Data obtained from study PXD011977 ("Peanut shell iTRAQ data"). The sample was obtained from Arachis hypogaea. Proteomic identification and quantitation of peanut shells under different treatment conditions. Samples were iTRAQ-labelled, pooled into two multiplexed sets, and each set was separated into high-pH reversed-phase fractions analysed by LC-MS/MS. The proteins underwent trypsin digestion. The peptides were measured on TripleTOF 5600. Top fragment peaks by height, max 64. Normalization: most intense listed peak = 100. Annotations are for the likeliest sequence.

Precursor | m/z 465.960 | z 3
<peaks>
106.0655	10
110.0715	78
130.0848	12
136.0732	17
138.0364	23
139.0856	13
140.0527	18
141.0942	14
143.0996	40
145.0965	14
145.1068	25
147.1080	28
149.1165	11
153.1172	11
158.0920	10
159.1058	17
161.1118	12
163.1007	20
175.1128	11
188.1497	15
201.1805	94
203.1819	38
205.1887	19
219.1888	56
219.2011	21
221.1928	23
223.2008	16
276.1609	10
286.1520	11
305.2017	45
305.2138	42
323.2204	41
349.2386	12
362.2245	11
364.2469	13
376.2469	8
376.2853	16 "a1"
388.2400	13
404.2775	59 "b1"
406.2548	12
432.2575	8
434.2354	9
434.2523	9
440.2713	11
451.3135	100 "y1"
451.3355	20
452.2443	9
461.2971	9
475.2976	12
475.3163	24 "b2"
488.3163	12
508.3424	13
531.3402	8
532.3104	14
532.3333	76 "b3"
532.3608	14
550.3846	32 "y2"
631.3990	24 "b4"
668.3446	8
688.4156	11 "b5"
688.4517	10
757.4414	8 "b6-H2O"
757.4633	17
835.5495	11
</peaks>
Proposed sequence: [iTRAQ8plex]-VAGVGSAVK[iTRAQ8plex] [0.99]
Modifications: an iTRAQ 8-plex tag on the N-terminus and an iTRAQ 8-plex tag on K9
Molecular formula: C48[13C]14H110N16[15N]2O17
Calculated monoisotopic mass: 1394.8707 Da
Intensity explained: 25%
Precursor neutral mass: 1394.858 Da
Residues whose order the peaks leave open: S6-A7